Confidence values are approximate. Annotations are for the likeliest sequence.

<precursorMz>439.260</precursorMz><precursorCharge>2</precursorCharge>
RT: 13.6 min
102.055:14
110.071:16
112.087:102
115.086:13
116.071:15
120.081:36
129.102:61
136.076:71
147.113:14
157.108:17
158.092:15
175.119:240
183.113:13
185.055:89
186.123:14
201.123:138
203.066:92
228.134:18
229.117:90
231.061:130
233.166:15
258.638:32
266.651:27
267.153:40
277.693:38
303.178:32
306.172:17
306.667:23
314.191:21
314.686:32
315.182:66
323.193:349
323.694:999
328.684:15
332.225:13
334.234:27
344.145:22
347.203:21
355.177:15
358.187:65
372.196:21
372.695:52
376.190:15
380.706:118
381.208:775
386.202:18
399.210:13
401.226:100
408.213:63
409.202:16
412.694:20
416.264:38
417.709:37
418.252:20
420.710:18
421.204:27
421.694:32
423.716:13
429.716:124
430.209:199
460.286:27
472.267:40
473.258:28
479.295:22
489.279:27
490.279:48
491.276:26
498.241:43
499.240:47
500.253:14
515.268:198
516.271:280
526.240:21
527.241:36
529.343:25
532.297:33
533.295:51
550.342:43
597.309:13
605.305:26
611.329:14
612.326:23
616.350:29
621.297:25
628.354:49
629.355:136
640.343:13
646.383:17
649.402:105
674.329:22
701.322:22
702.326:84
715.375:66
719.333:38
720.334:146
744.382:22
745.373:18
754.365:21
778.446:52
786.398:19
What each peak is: [(147.113, "y1"), (332.225, "y3"), (479.295, "y4"), (550.342, "y5"), (649.402, "y6"), (778.446, "y7"), (229.117, "b2"), (129.102, "y1-H2O"), (267.153, "y5-NH3++"), (381.208, "b4-H2O"), (201.123, "a2"), (102.055, "imm. E"), (120.081, "imm. F")]
First choice: VEVAFGKK [99%]
Calculated mass: 876.5069 Da
Share of listed intensity explained: 21%
Backbone bonds with an ion: 6 of 7
Source protein: Large ribosomal subunit protein uL23 (rplW, B2UMT8)
Protein positions: 44-51
Observed mass: 876.505 Da
Termini: one end was not made by the enzyme

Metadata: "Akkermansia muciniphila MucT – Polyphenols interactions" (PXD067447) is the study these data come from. The sample is from Akkermansia muciniphila ATCC BAA-835. Digestion enzyme: trypsin. These are HCD spectra acquired on Orbitrap Exploris 480.